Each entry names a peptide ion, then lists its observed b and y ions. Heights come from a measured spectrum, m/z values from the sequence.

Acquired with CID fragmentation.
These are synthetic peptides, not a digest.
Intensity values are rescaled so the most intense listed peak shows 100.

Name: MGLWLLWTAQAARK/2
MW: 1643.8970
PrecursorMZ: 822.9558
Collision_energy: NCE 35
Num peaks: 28
302.153 6 b3
303.214 4 y2
374.251 4 y3
445.288 12 y4
466.259 1 y8^2+
488.233 13 b4
522.801 7 y9^2+
573.347 27 y5
579.343 8 y10^2+
601.317 30 b5
644.384 32 y6
672.383 26 y11^2+
714.401 29 b6
728.925 13 y12^2+
745.432 57 y7
749.903 9 b13^2+
757.436 9 y13^2+
900.480 13 b7
931.511 100 y8
1001.528 6 b8
1044.595 69 y9
1072.565 3 b9
1157.679 34 y10
1200.623 3 b10
1271.661 3 b11
1342.698 2 b12
1343.758 4 y11
1498.799 3 b13

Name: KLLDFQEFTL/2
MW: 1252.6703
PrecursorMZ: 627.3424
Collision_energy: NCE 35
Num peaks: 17
233.150 21 y2
242.186 1 b2
355.270 9 b3
380.218 7 y3
470.297 13 b4
509.261 7 y4
511.271 5 b8^2+
561.795 100 b9^2+
617.366 15 b5
637.319 4 y5
745.424 20 b6
784.388 7 y6
874.467 21 b7
899.415 6 y7
1012.499 3 y8
1021.535 53 b8
1122.583 19 b9

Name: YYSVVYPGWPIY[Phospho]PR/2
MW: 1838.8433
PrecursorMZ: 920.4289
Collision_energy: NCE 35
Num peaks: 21
272.172 1 y2
327.134 1 b2
513.234 2 b4
515.201 3 y3
533.250 1 y8^2+
612.303 5 b5
614.781 2 y9^2+
725.338 47 y5
757.366 20 y12^2+
775.366 14 b6
872.419 3 b7
911.418 11 y6
968.439 12 y7
1065.492 100 y8
1115.520 29 b9
1228.555 32 y9
1325.656 3 b11
1327.624 12 y10
1426.692 1 y11
1513.724 1 y12
1568.686 7 b12

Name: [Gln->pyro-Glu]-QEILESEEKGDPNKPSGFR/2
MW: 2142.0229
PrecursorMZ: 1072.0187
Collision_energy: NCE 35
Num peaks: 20
354.166 2 b3
467.250 3 b4
563.294 12 y5
596.293 3 b5
601.817 2 y11^2+
666.339 2 y12^2+
691.389 3 y6
774.376 8 y14^2+
839.402 2 b15^2+
895.439 1 y16^2+
902.484 100 y8
951.981 4 y17^2+
1017.511 3 y9
1126.526 1 b10
1202.628 5 y11
1241.553 52 b11
1331.670 3 y12
1452.649 1 b13
1547.745 2 y14
1580.744 4 b14

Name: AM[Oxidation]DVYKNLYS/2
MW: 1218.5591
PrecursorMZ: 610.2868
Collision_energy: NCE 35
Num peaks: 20
219.080 5 b2
269.113 29 y2
334.107 10 b3
362.670 2 b6^2+
382.197 1 y3
433.175 24 b4
476.234 18 b8^2+
496.240 3 y4
501.251 6 y8^2+
557.766 100 b9^2+
574.768 2 y9^2+
596.238 32 b5
624.335 11 y5
724.333 6 b6
787.398 37 y6
838.376 5 b7
886.467 5 y7
951.460 93 b8
1001.494 20 y8
1114.524 5 b9